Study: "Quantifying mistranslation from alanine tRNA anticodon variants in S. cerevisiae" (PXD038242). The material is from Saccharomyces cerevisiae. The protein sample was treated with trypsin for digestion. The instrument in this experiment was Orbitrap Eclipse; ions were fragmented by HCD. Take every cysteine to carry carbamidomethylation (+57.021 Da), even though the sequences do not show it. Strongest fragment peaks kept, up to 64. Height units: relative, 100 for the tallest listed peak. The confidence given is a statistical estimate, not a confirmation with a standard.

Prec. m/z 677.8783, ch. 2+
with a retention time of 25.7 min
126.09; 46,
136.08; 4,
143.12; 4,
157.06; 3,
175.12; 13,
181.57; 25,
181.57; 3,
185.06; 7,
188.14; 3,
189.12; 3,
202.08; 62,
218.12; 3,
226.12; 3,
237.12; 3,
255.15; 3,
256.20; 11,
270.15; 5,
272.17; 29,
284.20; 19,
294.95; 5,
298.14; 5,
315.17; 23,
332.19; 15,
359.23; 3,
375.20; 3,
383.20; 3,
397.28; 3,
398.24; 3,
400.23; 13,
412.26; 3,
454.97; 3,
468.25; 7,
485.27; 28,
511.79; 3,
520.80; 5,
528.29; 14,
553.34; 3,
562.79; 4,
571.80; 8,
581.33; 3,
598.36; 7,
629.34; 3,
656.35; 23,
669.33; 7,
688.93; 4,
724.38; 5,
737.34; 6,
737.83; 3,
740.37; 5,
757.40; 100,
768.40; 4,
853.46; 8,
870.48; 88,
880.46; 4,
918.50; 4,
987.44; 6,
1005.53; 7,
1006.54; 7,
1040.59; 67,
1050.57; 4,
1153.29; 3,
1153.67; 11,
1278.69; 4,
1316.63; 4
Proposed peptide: SNIK(+42.01)ITQQQPR
Match confidence: 99%
Modifications: acetylation on K4
Elemental formula: C57H99N19O19
Theoretical neutral mass: 1353.7365 Da
Matched intensity: 78%
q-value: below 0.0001
Source protein: Serine/threonine-protein kinase KIN4 (KIN4, Q01919)
Protein positions: 710-720
Taxon: Saccharomyces cerevisiae
Precursor neutral mass: 1353.742 Da
Order taken from the database: S1-N2
Annotated peaks:
126.09; 46 (Imm-K(ac)-NH3),
136.08; 4 (?),
143.12; 4 (Imm-K(ac)),
157.06; 3 (?),
175.12; 13 (y1),
181.57; 25 (?),
181.57; 3 (?),
185.06; 7 (b2-NH3),
188.14; 3 (?),
189.12; 3 (?),
202.08; 62 (b2),
218.12; 3 (?),
226.12; 3 (internal-QP),
237.12; 3 (?),
255.15; 3 (y2-NH3),
256.20; 11 (internal-IK(+42.01)-CO),
270.15; 5 (?),
272.17; 29 (y2),
284.20; 19 (internal-IK(+42.01)),
294.95; 5 (?),
298.14; 5 (b3-NH3),
315.17; 23 (b3),
332.19; 15 (?),
359.23; 3 (?),
375.20; 3 (?),
383.20; 3 (y3-NH3),
397.28; 3 (internal-IK(+42.01)I),
398.24; 3 (internal-NIK(+42.01)),
400.23; 13 (y3),
412.26; 3 (?),
454.97; 3 (?),
468.25; 7 (b4-NH3),
485.27; 28 (b4),
511.79; 3 (y8-H2O++),
520.80; 5 (y8++),
528.29; 14 (y4),
553.34; 3 (?),
562.79; 4 (?),
571.80; 8 (?),
581.33; 3 (b5-NH3),
598.36; 7 (b5),
629.34; 3 (?),
656.35; 23 (y5),
669.33; 7 (?),
688.93; 4 (?),
724.38; 5 (?),
737.34; 6 (?),
737.83; 3 (?),
740.37; 5 (y6-NH3),
757.40; 100 (y6),
768.40; 4 (?),
853.46; 8 (y7-NH3),
870.48; 88 (y7),
880.46; 4 (?),
918.50; 4 (?),
987.44; 6 (?),
1005.53; 7 (?),
1006.54; 7 (?),
1040.59; 67 (y8),
1050.57; 4 (?),
1153.29; 3 (?),
1153.67; 11 (y9),
1278.69; 4 (?),
1316.63; 4 (?)